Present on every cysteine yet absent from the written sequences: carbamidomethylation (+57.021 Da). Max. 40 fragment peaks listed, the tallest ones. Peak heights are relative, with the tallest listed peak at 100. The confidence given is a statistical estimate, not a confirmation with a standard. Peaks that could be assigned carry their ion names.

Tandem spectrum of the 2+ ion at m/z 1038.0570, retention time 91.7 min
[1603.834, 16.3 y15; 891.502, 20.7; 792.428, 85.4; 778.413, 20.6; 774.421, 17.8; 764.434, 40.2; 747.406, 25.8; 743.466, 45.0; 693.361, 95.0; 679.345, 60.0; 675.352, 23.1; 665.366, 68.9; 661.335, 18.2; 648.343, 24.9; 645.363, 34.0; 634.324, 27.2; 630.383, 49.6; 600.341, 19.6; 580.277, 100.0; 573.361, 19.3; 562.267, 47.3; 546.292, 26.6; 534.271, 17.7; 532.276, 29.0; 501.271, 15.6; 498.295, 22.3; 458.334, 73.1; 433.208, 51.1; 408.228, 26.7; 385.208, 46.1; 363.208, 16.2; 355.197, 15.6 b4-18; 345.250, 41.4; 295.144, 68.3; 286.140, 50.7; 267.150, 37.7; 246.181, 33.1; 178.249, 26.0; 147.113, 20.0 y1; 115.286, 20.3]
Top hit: TLSAVGPIADNTLQGLYVDK
Conf.: uncertain
Neutral mass: 2074.099 Da

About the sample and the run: Organism: Moorella thermoacetica ATCC 39073. Recorded for this sample: strain: ATCC 39073. Protease for the digest: trypsin. Fragmentation was carried out by HCD, with Orbitrap Fusion Lumos as the instrument.